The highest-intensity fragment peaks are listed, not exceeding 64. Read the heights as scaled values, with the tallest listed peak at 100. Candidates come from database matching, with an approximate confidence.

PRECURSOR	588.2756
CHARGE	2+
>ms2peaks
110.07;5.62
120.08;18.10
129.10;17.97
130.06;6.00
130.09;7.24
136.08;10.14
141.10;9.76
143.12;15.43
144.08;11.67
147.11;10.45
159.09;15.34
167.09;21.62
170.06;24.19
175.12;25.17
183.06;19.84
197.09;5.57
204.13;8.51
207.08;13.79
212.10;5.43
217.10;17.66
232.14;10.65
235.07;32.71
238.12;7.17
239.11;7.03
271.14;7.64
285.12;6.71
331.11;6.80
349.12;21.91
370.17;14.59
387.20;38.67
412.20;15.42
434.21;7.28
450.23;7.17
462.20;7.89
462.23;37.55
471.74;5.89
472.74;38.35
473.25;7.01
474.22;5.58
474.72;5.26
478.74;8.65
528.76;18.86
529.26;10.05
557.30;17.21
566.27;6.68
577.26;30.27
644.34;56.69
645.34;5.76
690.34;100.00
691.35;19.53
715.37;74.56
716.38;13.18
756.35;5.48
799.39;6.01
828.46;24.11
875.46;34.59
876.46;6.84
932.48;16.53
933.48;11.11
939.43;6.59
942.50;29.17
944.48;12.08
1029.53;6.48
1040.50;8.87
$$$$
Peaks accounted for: 147.11 is y1 +K; 932.48 is y8; 715.37 is b5; 828.46 is b6 +L; 942.50 is b7 +N; 1029.53 is b8 +S; 129.10 is y1-H2O; 331.11 is y3-NH3; 716.38 is b5 isotope; 933.48 is y8 isotope
Ranking: {"Y[Phospho]LDKN[Deamidated]LNSK": "65%", "Y[Phospho]LDKNLN[Deamidated]SK": "30%"}
Positional isomers that this scan does not fully resolve.
Observed mass: 1174.537 Da

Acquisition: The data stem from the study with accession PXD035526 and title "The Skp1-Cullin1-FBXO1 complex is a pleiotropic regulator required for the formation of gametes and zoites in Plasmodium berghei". Organism(s): Plasmodium berghei anka. The sample: strain: ANKA; extract: anti-HA co-immunoprecipitation. Fragment tolerance: 0.5 m/z.